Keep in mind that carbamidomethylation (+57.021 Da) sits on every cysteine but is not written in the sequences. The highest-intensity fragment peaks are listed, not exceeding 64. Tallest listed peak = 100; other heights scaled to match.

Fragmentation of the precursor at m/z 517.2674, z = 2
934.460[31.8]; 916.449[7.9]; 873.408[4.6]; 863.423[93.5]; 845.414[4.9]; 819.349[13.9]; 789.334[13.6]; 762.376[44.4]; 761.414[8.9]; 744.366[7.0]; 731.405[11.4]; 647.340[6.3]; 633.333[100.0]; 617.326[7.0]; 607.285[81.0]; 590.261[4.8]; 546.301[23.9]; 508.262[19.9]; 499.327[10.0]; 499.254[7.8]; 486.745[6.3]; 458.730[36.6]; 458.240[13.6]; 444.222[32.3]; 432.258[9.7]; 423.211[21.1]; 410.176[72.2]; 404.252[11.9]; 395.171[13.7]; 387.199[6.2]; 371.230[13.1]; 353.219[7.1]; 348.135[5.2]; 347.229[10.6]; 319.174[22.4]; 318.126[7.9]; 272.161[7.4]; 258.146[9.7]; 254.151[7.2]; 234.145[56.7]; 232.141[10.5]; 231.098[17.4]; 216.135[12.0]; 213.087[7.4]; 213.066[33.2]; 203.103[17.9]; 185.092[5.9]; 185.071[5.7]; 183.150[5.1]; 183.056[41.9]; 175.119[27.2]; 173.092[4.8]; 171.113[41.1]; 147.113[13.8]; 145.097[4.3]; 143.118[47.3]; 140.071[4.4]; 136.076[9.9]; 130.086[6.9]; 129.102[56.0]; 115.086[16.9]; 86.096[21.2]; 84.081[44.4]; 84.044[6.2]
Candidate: VATESNLSGR (very strong, 99%)
Mods: none
Precursor mass error: +0.3 ppm
Matched intensity: 49%
Bond coverage: 9 of 9
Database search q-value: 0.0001
Protein match: mitochondrial processing peptidase (KIW84_034697, A0A9D4Y4M4)
Protein positions: 109-118
Species: Pisum sativum
Residues the ladder does not order: none
Fragment matches: 84.044 -> immonium E-H2O, 86.096 -> immonium L/I, 143.118 -> a2, 145.097 -> int(AT-CO), 171.113 -> b2, 173.092 -> int(AT), 175.119 -> y1, 203.103 -> int(TE-CO), 213.087 -> int(TE-H2O), 231.098 -> int(TE), 232.141 -> y2, 254.151 -> b3-H2O, 258.146 -> int(LSG), 272.161 -> b3, 319.174 -> y3, 423.211 -> y8-H2O^2, 432.258 -> y4, 458.730 -> y9-H2O^2, 508.262 -> p-H2O^2, 546.301 -> y5, 633.333 -> y6, 744.366 -> y7-H2O, 762.376 -> y7, 845.414 -> y8-H2O, 863.423 -> y8, 916.449 -> y9-H2O, 934.460 -> y9

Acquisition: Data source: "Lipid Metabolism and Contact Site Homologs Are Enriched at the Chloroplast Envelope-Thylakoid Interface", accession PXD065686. Sample origin: Lathyrus oleraceus. The sample: material: chloroplast membrane fraction; extract: sucrose gradient membrane fraction, in-gel tryptic digest. The digest was prepared with trypsin. Instrument = Orbitrap Eclipse.